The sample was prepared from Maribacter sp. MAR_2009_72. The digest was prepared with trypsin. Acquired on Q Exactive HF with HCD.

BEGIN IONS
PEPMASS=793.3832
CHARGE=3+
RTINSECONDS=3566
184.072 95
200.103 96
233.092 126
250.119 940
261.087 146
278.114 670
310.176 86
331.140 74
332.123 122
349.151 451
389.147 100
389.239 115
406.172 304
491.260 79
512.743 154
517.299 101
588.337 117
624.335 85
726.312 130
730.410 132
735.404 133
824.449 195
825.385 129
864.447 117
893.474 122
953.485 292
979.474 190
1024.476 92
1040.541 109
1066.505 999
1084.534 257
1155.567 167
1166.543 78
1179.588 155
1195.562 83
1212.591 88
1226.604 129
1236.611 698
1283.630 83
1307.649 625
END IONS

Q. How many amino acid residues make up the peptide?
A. Length: 21 residues.

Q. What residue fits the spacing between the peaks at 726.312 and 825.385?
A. The difference is 99.073, which corresponds to valine (V), residue mass 99.068.

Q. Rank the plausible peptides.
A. KYSSEMVQAAAQMESLNSLYK
Chance of being right: 99%

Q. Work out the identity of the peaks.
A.
- y2, 310.176
- int QME, 389.147
- b9^2, 512.743
- y5, 624.335
- b6, 726.312
- y7, 824.449
- b7, 825.385
- y8, 953.485
- b9, 1024.476
- y9, 1084.534
- b11, 1166.543
- y10-NH3, 1195.562
- y10, 1212.591
- y11, 1283.630

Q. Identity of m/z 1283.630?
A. m/z 1283.630 represents y11, namely the last 11 residues (AQMESLNSLYK), charge 1+.

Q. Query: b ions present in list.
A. b6, b7, b9 and b11.

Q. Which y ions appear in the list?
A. y2, y5, y7, y8, y9, y10 and y11.